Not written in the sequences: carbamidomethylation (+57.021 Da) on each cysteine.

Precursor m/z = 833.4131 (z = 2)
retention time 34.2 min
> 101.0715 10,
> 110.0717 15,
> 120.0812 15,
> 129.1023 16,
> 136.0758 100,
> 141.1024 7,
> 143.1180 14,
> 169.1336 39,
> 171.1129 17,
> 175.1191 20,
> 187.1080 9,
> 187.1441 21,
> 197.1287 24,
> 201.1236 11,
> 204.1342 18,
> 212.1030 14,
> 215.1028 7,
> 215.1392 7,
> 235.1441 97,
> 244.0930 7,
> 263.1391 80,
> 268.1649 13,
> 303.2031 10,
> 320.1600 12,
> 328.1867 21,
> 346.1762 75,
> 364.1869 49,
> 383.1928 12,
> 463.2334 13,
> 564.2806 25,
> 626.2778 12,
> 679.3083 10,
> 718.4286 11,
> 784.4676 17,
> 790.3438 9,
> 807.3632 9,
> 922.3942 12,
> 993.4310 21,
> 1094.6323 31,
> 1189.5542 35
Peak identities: no assignments
Candidate sequences: unknown
Observed mass: 1664.812 Da

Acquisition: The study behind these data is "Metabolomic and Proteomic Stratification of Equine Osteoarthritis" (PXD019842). The sample under study is from Equus caballus. Sample conditions: material: synovial fluid; extract: native (no depletion). enzyme=trypsin. Instrument: Q Exactive.